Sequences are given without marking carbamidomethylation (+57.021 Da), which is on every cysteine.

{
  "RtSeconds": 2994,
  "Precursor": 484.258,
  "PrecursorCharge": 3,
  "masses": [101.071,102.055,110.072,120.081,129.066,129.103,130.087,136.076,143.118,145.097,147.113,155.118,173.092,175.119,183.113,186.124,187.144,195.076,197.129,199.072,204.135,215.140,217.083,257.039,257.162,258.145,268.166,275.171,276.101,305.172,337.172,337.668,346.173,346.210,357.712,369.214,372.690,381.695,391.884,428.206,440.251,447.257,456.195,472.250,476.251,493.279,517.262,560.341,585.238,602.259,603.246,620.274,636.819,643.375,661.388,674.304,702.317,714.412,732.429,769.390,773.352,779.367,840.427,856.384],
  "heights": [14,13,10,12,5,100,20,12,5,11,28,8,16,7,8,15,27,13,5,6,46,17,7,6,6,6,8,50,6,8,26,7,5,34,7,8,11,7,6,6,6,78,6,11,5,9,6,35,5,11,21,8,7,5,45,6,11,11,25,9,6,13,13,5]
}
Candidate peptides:
* QM(ox)KSEVATLTAAGK | very strong
Modifications: oxidation on M2 | Bonds covered: 10 of 13 | Protein match: ATP synthase F(1) complex subunit gamma, mitochondrial (ATP5F1C, P36542) | Position in protein: 113-126 | Organism: Homo sapiens | Order taken from the database: Q1-M2, K3-E5
What each peak is: 101.071 a1 | 102.055 immonium E | 129.066 int(AG) | 129.103 y1-18 | 130.087 y1-17 | 145.097 int(AT-28) | 147.113 y1 | 173.092 int(AT) | 186.124 y2-18 | 187.144 int(TL-28) | 197.129 int(TL-18) | 199.072 int(SE-18) | 204.135 y2 | 215.140 int(TL) | 217.083 int(SE) | 257.162 y3-18 | 258.145 y3-17 | 275.171 y3 | 276.101 b2 | 346.210 y4 | 357.712 y8-18^2 | 447.257 y5 | 560.341 y6 | 602.259 b5-18 | 603.246 b5-17 | 620.274 b5 | 643.375 y7-18 | 661.388 y7 | 702.317 b6-17 | 714.412 y8-18 | 732.429 y8 | 773.352 b7-17

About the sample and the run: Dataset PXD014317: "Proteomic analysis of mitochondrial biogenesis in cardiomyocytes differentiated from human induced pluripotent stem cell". Species listed for the study: Homo sapiens and Mus musculus. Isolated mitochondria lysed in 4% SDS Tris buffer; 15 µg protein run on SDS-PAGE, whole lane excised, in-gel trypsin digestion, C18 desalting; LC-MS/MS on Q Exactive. Experimental condition: material: iPSC-derived cardiomyocytes; time: day 39 of differentiation; extract: mitochondria-enriched protein extract. enzyme=trypsin. The mass spectrometer was Q Exactive.